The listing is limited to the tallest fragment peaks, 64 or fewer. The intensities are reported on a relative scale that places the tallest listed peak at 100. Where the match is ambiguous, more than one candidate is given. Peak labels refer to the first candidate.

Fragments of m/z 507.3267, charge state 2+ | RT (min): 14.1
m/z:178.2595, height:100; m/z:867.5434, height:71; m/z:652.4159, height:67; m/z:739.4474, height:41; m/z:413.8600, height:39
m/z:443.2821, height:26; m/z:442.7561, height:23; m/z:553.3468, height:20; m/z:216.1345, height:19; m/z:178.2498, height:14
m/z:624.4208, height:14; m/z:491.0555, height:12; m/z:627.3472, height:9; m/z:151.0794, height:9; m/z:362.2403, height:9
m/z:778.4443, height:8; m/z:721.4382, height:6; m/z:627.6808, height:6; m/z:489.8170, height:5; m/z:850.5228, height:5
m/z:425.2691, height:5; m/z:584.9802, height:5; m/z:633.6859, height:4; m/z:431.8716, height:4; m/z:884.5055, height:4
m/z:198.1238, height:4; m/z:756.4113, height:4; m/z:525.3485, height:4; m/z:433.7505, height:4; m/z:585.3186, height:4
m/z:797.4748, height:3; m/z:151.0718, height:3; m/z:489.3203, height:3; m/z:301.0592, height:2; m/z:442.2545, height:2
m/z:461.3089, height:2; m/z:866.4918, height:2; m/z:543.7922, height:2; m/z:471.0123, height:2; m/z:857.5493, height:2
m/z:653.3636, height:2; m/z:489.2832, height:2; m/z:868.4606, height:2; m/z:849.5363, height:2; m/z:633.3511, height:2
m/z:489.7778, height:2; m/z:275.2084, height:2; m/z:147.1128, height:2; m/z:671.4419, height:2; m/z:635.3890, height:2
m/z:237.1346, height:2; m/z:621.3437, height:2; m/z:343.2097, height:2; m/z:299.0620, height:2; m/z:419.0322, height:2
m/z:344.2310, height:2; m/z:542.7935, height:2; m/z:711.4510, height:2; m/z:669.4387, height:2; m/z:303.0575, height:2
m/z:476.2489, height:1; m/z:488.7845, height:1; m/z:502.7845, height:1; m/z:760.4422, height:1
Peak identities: 147.1128 (y1), 275.2084 (y2), 343.2097 (b3), 344.2310 (y3-H2O), 362.2403 (y3), 425.2691 (b8-H2O(2+)), 461.3089 (y4), 525.3485 (a5), 553.3468 (b5), 624.4208 (a6), 635.3890 (b6-NH3), 652.4159 (b6), 671.4419 (y6), 711.4510 (a7), 721.4382 (b7-H2O), 739.4474 (b7), 849.5363 (b8-H2O), 850.5228 (b8-NH3), 857.5493 (y8), 867.5434 (b8)
Possible peptides:
1. RVSPIVSKK [high, 99%]
Mass error: -0.5 ppm
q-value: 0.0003
Protein match: Kinesin-like protein KIF1A (KIF1A, Q12756)
Residues: 1571-1579
Species: Homo sapiens
Precursor neutral mass: 1012.639 Da
Residues whose order the peaks leave open: V2-S3, P4-I5

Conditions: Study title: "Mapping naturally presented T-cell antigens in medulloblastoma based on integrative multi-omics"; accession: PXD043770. The biological source of the sample is Homo sapiens. Sample conditions: material: brain tumor tissue; clinical group: medulloblastoma; extract: HLA class I immunoprecipitation (W6/32). The spectra come from peptides that were not subjected to protease digestion. Run on Orbitrap Fusion Lumos, fragmented with CID.